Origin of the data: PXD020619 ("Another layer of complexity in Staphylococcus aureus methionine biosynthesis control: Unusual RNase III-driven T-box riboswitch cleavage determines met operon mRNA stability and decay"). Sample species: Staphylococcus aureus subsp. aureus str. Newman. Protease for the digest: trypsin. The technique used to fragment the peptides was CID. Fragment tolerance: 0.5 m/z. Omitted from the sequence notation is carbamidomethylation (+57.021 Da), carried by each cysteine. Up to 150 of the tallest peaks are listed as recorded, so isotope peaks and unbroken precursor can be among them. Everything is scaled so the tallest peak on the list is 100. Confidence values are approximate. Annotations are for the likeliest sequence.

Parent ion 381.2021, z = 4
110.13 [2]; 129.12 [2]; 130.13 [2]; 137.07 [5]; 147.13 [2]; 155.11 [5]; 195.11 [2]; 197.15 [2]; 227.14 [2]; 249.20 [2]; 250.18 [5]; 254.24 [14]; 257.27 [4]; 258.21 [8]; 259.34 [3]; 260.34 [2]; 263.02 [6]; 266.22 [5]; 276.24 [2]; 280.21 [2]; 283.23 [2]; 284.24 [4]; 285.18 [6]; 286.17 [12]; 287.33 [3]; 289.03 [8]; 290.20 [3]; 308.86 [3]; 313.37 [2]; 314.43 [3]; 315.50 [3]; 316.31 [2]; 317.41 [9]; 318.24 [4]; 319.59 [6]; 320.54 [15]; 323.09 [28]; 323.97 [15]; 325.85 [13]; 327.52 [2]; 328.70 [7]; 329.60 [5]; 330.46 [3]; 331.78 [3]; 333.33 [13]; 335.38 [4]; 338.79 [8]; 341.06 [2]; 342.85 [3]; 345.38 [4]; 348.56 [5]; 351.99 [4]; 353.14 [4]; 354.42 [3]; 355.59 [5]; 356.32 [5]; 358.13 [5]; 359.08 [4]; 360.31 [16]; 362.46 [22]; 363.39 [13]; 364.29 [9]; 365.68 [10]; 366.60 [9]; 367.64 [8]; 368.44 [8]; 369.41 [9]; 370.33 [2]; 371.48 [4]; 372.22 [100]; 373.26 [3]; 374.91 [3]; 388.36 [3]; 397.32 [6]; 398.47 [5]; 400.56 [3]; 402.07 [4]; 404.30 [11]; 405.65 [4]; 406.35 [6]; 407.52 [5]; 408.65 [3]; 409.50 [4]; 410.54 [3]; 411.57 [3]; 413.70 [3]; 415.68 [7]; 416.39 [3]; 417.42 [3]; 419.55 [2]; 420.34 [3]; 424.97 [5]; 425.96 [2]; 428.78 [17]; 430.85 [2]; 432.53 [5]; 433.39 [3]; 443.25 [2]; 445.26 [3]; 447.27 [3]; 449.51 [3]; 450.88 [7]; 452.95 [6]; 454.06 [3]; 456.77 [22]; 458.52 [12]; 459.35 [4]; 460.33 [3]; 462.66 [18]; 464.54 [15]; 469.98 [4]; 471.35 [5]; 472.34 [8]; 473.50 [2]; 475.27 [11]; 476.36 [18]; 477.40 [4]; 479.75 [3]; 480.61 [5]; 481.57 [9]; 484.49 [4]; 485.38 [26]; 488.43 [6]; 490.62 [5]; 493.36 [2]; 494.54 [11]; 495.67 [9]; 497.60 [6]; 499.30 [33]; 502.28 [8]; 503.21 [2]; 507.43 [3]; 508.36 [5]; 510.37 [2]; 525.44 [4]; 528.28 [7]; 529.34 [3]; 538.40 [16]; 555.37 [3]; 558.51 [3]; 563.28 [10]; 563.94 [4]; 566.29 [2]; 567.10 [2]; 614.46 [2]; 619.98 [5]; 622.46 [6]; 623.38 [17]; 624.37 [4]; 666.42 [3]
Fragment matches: 360.31 y6++ | 428.78 y7++ | 372.22 y9+++ | 538.40 b4+ | 499.30 b8++ | 563.28 b9++
Proposed peptide: LR(+10)EEQHGHQIEK(+8)
Match probability: 99%
Runners-up: none
Modified residues: a heavy SILAC label on R2 and a heavy SILAC label on K12 | Chemical formula: C51[13C]12H102N16[15N]6O21 | Monoisotopic mass: 1520.7815 Da | Precursor mass error: -1.4 ppm | Share of listed intensity explained: 19% | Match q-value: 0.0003 | Protein match: Ketol-acid reductoisomerase (NADP(+)) (ilvC, A6QIQ2) | Protein positions: 304-315 | Protein's organism: Staphylococcus aureus